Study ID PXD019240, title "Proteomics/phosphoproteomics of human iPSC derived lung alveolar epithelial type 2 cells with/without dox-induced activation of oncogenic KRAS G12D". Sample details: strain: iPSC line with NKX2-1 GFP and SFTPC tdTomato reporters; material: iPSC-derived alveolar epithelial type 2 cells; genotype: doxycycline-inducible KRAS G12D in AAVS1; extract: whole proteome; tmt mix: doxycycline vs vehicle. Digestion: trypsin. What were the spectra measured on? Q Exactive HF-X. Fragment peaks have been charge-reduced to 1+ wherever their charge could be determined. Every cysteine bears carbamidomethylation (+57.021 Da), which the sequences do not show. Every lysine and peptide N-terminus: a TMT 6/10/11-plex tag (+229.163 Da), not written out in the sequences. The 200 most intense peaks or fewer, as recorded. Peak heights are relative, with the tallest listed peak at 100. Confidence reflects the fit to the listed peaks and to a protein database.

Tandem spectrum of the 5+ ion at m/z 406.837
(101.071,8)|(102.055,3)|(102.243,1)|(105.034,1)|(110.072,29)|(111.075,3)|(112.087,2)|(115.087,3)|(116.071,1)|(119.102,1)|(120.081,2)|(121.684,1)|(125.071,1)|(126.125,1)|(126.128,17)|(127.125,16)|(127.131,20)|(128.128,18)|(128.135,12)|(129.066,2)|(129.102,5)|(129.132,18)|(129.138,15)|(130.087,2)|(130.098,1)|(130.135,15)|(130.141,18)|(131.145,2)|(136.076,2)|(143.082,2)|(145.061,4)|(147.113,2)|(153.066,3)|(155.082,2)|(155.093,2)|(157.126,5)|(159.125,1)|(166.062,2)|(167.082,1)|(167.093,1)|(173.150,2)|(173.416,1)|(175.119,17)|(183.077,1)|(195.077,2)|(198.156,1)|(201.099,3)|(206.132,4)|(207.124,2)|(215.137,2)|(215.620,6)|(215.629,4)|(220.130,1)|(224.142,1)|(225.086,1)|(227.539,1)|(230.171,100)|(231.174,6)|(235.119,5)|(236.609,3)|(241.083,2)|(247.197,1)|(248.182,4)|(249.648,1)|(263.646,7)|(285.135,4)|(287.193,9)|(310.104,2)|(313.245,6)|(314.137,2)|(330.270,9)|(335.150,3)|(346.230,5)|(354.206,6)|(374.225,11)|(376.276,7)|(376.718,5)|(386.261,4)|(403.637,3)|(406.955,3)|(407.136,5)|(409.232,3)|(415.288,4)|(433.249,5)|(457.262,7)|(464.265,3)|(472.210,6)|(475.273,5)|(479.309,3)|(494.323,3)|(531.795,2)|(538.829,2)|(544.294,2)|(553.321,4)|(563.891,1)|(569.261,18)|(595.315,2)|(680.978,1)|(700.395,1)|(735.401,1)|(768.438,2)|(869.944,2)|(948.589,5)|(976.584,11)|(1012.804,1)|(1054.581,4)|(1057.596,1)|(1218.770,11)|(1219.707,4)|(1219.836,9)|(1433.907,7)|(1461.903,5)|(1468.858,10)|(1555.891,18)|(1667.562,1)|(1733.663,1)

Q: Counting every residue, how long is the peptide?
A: A total of 12 residues.

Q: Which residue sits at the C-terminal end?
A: Arginine, symbol R.

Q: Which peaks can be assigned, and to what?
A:
101.071: Imm-Q
110.072: Imm-H
111.075: Imm-H M+1
112.087: Imm-R-NH3
126.125: reporter ion
126.128: reporter ion
127.125: reporter ion
127.131: reporter ion
128.128: reporter ion
128.135: reporter ion
129.132: reporter ion
129.138: reporter ion
130.135: reporter ion
130.141: reporter ion
131.145: reporter ion
175.119: y1+
230.171: whole tag
231.174: whole tag M+1
236.609: y3++
285.135: y4++
287.193: b1+
335.150: y2+
346.230: a2+
374.225: b2+
457.262: b3-H2O+
472.210: y3+
475.273: b3+
544.294: b4-H2O+
569.261: y4+
948.589: a6+
976.584: b6+
1054.581: y6+
1433.907: a8+
1461.903: b8+
1468.858: y8+
1555.891: y9+

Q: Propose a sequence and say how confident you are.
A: {"GSTSGKQKPHCR": "very strong, 99%"}